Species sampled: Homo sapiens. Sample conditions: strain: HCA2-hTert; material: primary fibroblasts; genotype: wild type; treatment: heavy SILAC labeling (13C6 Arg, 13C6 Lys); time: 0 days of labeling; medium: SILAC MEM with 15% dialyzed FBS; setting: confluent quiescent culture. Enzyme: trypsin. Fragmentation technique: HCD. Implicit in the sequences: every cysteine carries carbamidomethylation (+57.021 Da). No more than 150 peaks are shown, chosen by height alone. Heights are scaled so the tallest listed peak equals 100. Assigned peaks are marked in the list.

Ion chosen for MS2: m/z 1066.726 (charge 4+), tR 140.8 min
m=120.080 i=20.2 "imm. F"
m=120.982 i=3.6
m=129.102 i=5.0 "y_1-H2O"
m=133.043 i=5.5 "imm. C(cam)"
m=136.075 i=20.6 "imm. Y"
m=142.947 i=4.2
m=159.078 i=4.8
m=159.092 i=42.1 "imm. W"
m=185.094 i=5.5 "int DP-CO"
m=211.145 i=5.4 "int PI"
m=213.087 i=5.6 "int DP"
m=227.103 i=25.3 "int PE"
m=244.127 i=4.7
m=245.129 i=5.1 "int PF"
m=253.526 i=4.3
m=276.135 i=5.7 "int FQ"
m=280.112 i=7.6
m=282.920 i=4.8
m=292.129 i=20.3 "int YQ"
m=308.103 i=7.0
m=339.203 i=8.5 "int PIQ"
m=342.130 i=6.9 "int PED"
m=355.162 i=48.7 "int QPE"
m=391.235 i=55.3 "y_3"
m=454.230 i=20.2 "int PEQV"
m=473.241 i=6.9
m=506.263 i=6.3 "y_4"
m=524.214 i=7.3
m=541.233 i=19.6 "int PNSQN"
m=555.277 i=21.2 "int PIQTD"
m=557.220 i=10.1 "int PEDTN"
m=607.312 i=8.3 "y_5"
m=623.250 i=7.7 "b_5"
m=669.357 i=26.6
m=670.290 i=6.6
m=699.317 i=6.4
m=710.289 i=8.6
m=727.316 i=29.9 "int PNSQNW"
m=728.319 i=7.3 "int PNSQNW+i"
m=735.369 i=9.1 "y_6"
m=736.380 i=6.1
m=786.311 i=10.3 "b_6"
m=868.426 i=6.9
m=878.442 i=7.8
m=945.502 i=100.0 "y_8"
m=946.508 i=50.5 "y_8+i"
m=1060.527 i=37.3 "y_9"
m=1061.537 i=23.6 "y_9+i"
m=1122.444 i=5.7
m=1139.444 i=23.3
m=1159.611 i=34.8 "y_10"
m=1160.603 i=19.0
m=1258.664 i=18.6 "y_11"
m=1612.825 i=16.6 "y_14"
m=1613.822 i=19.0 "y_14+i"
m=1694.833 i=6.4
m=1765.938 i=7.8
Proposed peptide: MAYQEYPNSQNWPEDTNFCFQPEQVVDPIQTDPFK at M+1 - 85%
Backbone bonds with an ion: 11 of 34; Residues whose order the peaks leave open: M1-E5, P7-Q21, P22-Q24, P28-I29, P33-K35